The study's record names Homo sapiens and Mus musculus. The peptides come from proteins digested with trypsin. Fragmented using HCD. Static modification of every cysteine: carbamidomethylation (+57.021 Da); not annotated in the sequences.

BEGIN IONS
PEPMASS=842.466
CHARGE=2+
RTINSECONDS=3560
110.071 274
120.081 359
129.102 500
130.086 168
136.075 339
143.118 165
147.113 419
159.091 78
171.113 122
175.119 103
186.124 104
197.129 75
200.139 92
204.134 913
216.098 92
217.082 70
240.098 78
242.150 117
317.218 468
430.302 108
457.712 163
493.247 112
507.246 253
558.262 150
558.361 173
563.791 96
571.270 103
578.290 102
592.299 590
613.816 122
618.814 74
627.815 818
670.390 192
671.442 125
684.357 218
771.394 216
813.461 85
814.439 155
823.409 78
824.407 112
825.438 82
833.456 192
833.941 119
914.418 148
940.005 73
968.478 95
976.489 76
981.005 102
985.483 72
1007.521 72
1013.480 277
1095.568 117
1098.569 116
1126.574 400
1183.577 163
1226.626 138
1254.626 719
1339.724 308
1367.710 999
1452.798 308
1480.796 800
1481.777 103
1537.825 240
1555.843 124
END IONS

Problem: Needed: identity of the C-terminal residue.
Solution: Lysine, written K.

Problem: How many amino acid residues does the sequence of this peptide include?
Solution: Number of residues: 16.

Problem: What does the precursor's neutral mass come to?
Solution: 1682.917 Da, found by subtracting 1.00728 from the m/z and multiplying the difference by 2.

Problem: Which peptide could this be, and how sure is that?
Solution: SQEGRPMQVIGALIGK
Reliability: 0.99
Competing matches: none

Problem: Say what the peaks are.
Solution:
129.102  y1-H2O
130.086  y1-NH3
143.118  IG-CO internal
147.113  y1
171.113  IG internal
186.124  y2-H2O
204.134  y2
216.098  b2
242.150  IGA internal
317.218  y3
430.302  y4
457.712  b8^2
507.246  b9^2
558.262  b5
558.361  y6
563.791  b10^2
592.299  b11^2
618.814  b12-H2O^2
627.815  b12^2
671.442  y7
684.357  b13^2
833.456  p-H2O^2
914.418  b8
985.483  a9
1013.480  b9
1098.569  a10
1126.574  b10
1226.626  a12
1254.626  b12
1339.724  a13
1367.710  b13
1452.798  a14
1480.796  b14
1537.825  b15

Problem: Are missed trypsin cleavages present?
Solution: No missed cleavages.

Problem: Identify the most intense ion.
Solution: The ion b13 gives the peak at m/z 1367.710; it corresponds to the first 13 residues (SQEGRPMQVIGAL), charge 1+.